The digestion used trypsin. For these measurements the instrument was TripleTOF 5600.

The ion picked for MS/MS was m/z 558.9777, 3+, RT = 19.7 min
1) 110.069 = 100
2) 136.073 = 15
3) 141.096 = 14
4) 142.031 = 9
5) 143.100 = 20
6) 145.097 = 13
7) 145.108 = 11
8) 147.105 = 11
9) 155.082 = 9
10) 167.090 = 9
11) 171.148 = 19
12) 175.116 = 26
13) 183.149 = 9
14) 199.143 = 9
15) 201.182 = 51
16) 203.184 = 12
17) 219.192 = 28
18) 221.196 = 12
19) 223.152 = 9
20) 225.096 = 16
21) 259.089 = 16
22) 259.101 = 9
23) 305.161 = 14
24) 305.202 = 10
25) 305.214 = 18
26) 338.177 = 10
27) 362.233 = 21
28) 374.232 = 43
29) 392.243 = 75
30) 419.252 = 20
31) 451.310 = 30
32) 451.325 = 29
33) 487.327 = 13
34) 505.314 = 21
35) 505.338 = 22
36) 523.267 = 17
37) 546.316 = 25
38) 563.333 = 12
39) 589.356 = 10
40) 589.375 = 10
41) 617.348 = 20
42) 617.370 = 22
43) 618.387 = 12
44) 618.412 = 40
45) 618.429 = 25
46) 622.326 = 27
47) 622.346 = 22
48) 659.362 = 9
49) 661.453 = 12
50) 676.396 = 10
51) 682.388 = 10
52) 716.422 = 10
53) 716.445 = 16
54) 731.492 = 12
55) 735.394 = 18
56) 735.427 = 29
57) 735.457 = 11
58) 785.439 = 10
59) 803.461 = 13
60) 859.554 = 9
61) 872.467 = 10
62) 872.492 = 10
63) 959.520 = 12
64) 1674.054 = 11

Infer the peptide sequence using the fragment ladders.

Taking the precursor at m/z 558.9777 with its charge of 3+, we get a neutral mass of 1673.911 Da.

y series, reading in from the C-terminus, initial value water plus a proton (19.018):
y1 175.116: +156.098 = R
y(n) 523.267: +348.151 = an unread stretch
y(n) 622.326: +99.059 = V
y(n) 735.427: +113.101 = L/I
y(n) 872.467: +137.040 = H
From the last y ion up to MH+: 802.45 = an unread stretch

Reading from the N-terminal end, the b series starts at a proton (1.007):
b1 392.243: +391.236 = S with the terminal +304.21
b3 546.316: +154.073 = possibly G + P (order not shown)
b4 617.348: +71.032 = A
b5 716.422: +99.074 = V
b6 803.461: +87.039 = S

Combined: (+304.21)-S[154.073]AVSHLV[348.151]R. These steps give only the mass of each gap. L = Leu or Ile.

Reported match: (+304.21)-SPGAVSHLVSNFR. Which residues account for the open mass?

PG weighs 154.074, for the gap of 154.073.
SNF weighs 348.143, for the gap of 348.151.
The peptide's calculated mass is 1673.916 Da.

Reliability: secure, 99%
Annotated peaks:
110.069 → imm H
392.243 → b1
735.427 → y6
622.326 → y5
175.116 → y1
546.316 → b3
617.348 → b4
523.267 → y4
305.161 → y2-NH3
803.461 → b6
959.520 → y8
872.467 → y7
716.422 → b5
589.356 → a4
785.439 → b6-H2O